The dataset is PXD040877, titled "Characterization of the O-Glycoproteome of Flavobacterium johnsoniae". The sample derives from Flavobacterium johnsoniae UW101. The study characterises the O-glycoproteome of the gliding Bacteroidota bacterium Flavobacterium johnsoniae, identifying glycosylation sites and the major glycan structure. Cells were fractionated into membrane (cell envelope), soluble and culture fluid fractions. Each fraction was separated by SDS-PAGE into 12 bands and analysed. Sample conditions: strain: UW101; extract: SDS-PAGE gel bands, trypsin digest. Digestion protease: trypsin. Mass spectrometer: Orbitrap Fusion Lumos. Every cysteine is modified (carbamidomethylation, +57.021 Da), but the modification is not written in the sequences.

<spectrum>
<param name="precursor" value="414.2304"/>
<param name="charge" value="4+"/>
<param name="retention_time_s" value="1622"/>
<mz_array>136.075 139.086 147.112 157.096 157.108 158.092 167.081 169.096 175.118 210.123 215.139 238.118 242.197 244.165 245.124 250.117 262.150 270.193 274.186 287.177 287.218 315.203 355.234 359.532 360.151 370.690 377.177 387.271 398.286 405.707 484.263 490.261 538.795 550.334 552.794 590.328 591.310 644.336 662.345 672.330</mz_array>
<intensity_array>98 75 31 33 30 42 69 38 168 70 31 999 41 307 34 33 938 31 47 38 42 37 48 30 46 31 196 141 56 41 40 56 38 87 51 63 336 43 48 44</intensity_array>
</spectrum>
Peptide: RIKPEEVDHYIVR
Probability: 99%
PTMs: none; Elemental formula: C74H120N22O21; Calculated mass: 1652.8998 Da; Matched intensity: 18%; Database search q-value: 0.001; Protein: Glucose-6-phosphate 1-dehydrogenase (zwf, A5FAH4); Protein's organism: Flavobacterium johnsoniae; Neutral mass: 1652.892 Da
Assignments:
- Imm-Y, 136.075
- y1-18, 157.108
- y1-17, 158.092
- y1, 175.118
- a2, 242.197
- b2, 270.193
- y2, 274.186
- y3, 387.271
- b3, 398.286
- b8^2+, 484.263
- y4, 550.334
- b9^2+, 552.794